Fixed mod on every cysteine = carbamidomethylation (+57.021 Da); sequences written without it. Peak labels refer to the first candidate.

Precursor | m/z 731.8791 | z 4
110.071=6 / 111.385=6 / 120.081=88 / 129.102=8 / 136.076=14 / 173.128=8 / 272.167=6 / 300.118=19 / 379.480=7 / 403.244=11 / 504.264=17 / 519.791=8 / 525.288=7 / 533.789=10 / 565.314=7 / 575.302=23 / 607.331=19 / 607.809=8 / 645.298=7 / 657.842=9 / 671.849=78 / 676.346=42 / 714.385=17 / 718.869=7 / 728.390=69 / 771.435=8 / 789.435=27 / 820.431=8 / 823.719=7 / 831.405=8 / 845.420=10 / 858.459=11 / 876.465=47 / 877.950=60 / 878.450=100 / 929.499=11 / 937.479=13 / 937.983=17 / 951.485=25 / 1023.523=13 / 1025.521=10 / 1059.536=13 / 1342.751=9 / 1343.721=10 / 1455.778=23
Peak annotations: y4 504.264 | y5 +A 575.302 | y6 +T 676.346 | y7 +L 789.435 | y8 +S 876.465 | y9 +F 1023.523 | b3 +VFR 403.244 | b10^2 533.789 | b11^2 +F 607.331 | b12^2 +E 671.849 | b13 +L 1455.778 | b13^2 728.390 | b15^2 +PS 820.431 | b16^2 +D 877.950 | b17^2 +F 951.485 | y1-H2O 129.102 | y7-H2O 771.435 | y8-H2O 858.459 | b10-NH3^2 525.288 | b19-H2O^2 1059.536 | internal-PSD 300.118 | imm(H) 110.071 | imm(F) 120.081 | b16^2 M+1 878.450
Best hit: VFRPSALASHFELPSDFFSLTAEEVK (0.99)
Modified residues: none
Chemical formula: C136H202N32O40
Theoretical neutral mass: 2923.4756 Da
Share of listed intensity explained: 79%
Source protein: UBX domain protein 6 (Ubxn6, A0A0G2K012)
Location: 358-383

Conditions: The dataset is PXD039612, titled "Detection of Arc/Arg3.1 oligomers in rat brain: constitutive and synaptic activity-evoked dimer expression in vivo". The sample was taken from Rattus norvegicus. Protease for the digest: trypsin. Fragmentation by HCD; spectra measured on Orbitrap Exploris 480.